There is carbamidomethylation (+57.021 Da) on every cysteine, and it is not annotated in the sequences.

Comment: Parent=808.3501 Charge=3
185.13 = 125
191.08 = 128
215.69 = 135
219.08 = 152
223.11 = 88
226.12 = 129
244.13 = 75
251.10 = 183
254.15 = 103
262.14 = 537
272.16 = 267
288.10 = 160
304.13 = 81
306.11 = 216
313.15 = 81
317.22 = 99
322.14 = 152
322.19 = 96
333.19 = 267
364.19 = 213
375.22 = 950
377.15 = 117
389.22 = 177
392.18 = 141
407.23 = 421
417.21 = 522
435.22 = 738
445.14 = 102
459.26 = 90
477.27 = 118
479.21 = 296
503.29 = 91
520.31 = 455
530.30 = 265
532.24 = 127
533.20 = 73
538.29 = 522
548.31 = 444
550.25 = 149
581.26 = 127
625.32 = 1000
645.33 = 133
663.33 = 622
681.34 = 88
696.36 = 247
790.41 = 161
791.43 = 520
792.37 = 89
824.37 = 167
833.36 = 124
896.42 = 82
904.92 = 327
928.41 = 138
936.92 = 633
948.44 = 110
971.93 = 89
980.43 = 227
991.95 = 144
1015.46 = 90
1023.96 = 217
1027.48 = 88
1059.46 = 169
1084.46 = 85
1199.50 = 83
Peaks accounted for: 333.19: y3 +TGR | 833.36: y7 | 1084.46: y9 +NH | 1199.50: y10 +D | 824.37: y14^2+ | 936.92: y16^2+ +PQ | 980.43: y17^2+ +S | 1023.96: y18^2+ +S | 1059.46: y19^2+ +A | 306.11: b3 +GTM[Oxidation] | 377.15: b4 +A | 792.37: y14-64^2+ | 904.92: y16-64^2+ | 928.41: y16-17^2+ | 971.93: y17-17^2+ | 991.95: y18-64^2+ | 1015.46: y18-17^2+ | 288.10: b3-18 | 313.15: b4-64 | 533.20: b6-18
Putative peptide: GTM[Oxidation]ASSPQSFTLDNHHTM[Oxidation]DTGR, probability 0.90
Modifications: oxidation on M3 and oxidation on M18; Theoretical neutral mass: 2422.0278 Da; Mass error: +0.3 ppm; Cleavages seen: 9 of 21; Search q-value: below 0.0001; Protein's organism: Ectocarpus siliculosus; Neutral mass: 2422.028 Da; Residues the ladder does not order: G1-M3, P7-Q8, S9-L12, N14-H15, H16-D19, T20-R22

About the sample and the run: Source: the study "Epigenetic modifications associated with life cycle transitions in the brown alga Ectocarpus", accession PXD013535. The material is from Ectocarpus siliculosus. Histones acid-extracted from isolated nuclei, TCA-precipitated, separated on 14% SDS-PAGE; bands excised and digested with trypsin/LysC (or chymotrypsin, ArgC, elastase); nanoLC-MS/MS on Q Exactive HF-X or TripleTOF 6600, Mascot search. Experimental condition: strain: Ec32; material: histones from isolated nuclei; extract: acid-extracted histones, SDS-PAGE gel band, protease digest. Protease used: trypsin. Spectra from Q Exactive HF-X, fragmentation method HCD.